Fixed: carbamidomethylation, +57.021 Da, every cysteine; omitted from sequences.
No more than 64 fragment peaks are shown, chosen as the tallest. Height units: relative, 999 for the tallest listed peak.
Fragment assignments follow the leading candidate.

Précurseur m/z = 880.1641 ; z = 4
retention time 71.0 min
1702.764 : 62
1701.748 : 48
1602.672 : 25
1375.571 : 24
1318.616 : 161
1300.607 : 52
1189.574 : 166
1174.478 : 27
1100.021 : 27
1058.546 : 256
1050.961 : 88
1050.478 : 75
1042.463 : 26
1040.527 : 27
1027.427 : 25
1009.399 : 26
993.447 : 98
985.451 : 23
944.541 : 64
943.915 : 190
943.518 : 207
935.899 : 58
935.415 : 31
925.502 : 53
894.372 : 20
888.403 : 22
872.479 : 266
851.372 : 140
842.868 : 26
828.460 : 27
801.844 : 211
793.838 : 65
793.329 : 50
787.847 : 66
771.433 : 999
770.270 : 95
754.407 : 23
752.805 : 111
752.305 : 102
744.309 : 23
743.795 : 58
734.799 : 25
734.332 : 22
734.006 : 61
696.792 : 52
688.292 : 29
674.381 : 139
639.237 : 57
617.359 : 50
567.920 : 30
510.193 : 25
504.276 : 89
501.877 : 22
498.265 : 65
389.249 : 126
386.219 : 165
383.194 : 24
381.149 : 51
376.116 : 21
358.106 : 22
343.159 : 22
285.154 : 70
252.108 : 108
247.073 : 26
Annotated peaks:
mz,ion
389.249,y3 +LTR
504.276,y4 +D
617.359,y5 +I
674.381,y6 +G
771.433,y7 +P
386.219,y7^2
872.479,y8 +T
943.518,y9 +A
1058.546,y10 +D
1189.574,y11 +M
1318.616,y12 +E
252.108,b2 +NH
381.149,b3 +E
510.193,b4 +E
639.237,b5 +E
770.270,b6 +M
1174.478,b9 +KEF
1375.571,b11 +SN
752.305,b12^2 +Q
501.877,b12^3
1602.672,b13 +V
801.844,b13^2
1701.748,b14 +V
851.372,b14^2
567.920,b14^3
943.915,b16^2 +GQ
993.447,b17^2 +V
1050.478,b18^2 +N
1100.021,b19^2 +V
754.407,y7-NH3
925.502,y9-H2O
1040.527,y10-H2O
1300.607,y12-H2O
1009.399,b8-H2O
743.795,b12-NH3^2
793.329,b13-NH3^2
842.868,b14-NH3^2
935.415,b16-NH3^2
247.073,int. MD
285.154,int. VGQ
343.159,int. NVE
358.106,int. EMD-H2O
376.116,int. EMD
383.194,int. PGID
752.805,b12^2 isotope
1702.764,b14 isotope
Potential peptides:
1) NHEEEMKEFSNQVVGQVNVEMDATPGIDLTR picked at isotope +1: high
Modifications: none; Molecular formula: C147H234N42O54S2; Calculated monoisotopic mass: 3515.6297 Da; Bond coverage: 23 of 30; From protein: Keratin, type I cytoskeletal 13 (KRT13, P13646); Protein positions: 242-272; Species: Homo sapiens; Stretches of unproven order: N1-H2, K7-F9, S10-N11, G15-Q16, L29-R31

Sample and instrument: This sample is of Homo sapiens origin. Recorded for this sample: material: urine; method: MStern blot, Q Exactive, 75 min gradient, DDA. For digestion, trypsin was used. Fragmentation technique: HCD.